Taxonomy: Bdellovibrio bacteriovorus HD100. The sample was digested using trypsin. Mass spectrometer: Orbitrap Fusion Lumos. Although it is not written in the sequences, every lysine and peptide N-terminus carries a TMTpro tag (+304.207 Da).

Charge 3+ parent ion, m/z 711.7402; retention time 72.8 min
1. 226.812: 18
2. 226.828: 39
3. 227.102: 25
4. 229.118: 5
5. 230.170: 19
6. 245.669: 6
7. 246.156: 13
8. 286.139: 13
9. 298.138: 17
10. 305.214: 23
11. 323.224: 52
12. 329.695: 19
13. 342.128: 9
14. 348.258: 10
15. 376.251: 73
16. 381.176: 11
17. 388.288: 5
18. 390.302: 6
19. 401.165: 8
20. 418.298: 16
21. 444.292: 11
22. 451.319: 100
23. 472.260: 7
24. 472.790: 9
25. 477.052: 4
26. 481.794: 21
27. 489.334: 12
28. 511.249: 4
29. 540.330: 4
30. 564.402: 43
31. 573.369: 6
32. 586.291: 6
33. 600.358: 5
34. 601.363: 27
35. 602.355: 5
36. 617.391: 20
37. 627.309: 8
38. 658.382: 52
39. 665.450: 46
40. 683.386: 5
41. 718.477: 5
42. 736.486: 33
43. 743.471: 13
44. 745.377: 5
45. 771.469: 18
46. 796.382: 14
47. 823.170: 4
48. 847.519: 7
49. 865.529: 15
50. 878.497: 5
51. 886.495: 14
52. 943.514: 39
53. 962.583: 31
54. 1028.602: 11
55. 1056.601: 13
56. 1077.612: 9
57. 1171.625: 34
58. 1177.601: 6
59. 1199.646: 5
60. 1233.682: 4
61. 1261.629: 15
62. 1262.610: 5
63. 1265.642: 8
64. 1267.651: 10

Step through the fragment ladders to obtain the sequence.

Precursor m/z 711.7402, charge 3+, neutral mass 2132.199 Da.

y series read C-terminus first; origin at water plus a proton (19.018):
y1 451.319: +432.301 = K(+304.21)
y2 564.402: +113.083 = L/I
y3 665.450: +101.048 = T
y4 736.486: +71.036 = A
y5 865.529: +129.043 = E
y6 962.583: +97.054 = P
y7 1077.612: +115.029 = D
From the end of the y ladder to the whole peptide (MH+): 1055.59 = a gap, left open

The b series is read from the N-terminus and starts from a proton (1.007):
b1 376.251: +375.244 = A with the terminal +304.21
b3 601.363: +225.112 = a gap consistent with P + Q
b4 658.382: +57.019 = G
b5 771.469: +113.087 = L/I
b6 886.495: +115.026 = D
b7 943.514: +57.019 = G
b8 1056.601: +113.087 = L/I
b9 1171.625: +115.024 = D

That gives A(225.112 Da)GLDGLDPEATLK; these steps do not settle the rest. Read L as L or I.

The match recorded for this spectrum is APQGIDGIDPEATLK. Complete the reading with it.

225.112 Da is PQ, whose residues add up to 225.111.
The whole peptide comes to 2132.197 Da, against 2132.199 measured.

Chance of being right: 99%
Assigned peaks:
mz,ion
227.102,internal-PE
229.118,internal-ID
286.139,internal-GID
298.138,internal-PEA
305.214,tag ion
342.128,internal-DPE
348.258,a1
376.251,b1
401.165,internal-DGID
451.319,y1
472.790,y6-H2O^2+
481.794,y6^2+
511.249,internal-PQGID
564.402,y2
573.369,a3
601.363,b3
658.382,b4
665.450,y3
718.477,y4-H2O
736.486,y4
743.471,a5
771.469,b5
847.519,y5-H2O
865.529,y5
886.495,b6
943.514,b7
962.583,y6
1028.602,a8
1056.601,b8
1077.612,y7
1171.625,b9